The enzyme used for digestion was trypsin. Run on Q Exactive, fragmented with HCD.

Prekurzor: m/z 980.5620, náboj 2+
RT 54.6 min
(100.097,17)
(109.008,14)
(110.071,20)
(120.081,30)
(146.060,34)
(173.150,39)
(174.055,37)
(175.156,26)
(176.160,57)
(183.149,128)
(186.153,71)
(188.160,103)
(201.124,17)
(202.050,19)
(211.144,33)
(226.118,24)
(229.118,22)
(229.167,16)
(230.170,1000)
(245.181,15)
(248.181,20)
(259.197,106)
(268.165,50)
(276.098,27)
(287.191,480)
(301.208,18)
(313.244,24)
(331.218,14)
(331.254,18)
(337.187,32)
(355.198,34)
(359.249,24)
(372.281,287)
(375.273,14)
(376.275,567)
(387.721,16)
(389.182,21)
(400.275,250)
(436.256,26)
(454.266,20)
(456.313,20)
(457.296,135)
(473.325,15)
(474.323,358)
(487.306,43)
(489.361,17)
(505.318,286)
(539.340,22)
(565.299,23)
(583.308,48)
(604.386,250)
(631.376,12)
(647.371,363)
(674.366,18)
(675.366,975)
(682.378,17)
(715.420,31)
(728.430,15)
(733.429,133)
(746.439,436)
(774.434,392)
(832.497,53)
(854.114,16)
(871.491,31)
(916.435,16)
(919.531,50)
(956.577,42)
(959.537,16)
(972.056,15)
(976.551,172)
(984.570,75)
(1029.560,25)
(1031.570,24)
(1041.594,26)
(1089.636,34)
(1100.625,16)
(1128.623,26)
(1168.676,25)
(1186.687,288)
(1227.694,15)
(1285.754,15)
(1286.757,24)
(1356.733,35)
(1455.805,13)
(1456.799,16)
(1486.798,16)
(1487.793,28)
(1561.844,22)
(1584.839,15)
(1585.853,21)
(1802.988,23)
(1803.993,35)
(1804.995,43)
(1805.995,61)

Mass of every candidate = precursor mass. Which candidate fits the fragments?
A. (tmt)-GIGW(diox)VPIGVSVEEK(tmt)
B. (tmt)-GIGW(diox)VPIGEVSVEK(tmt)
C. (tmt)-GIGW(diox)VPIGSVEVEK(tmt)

C, peptide (tmt)-GIGW(diox)VPIGSVEVEK(tmt).

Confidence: 0.90
Peak labels:
m/z 183.149: internal-PI-CO
m/z 201.124: internal-VE-CO
m/z 211.144: internal-PI
m/z 229.118: internal-VE
m/z 230.170: cleaved tag
m/z 259.197: a1+
m/z 268.165: internal-PIG
m/z 276.098: internal-GW(diox)
m/z 287.191: b1+
m/z 355.198: internal-PIGS
m/z 359.249: y1-NH3+
m/z 372.281: a2+
m/z 376.275: y1+
m/z 389.182: internal-IGW(diox)
m/z 400.275: b2+
m/z 454.266: internal-PIGSV
m/z 457.296: b3+
m/z 487.306: y2-H2O+
m/z 505.318: y2+
m/z 583.308: internal-PIGSVE
m/z 604.386: y3+
m/z 647.371: a4+
m/z 675.366: b4+
m/z 715.420: y4-H2O+
m/z 733.429: y4+
m/z 746.439: a5+
m/z 774.434: b5+
m/z 832.497: y5+
m/z 871.491: b6+
m/z 919.531: y6+
m/z 956.577: a7+
m/z 972.056: precursor-NH3++
m/z 976.551: y7+
m/z 984.570: b7+
m/z 1041.594: b8+
m/z 1089.636: y8+
m/z 1100.625: a9+
m/z 1128.623: b9+
m/z 1168.676: y9-H2O+
m/z 1186.687: y9+
m/z 1227.694: b10+
m/z 1285.754: y10+
m/z 1286.757: y10+ 13C
m/z 1356.733: b11+
m/z 1455.805: b12+
m/z 1456.799: b12+ 13C
m/z 1486.798: y11-NH3+
m/z 1487.793: y11-NH3+ 13C
m/z 1584.839: b13+
m/z 1585.853: b13+ 13C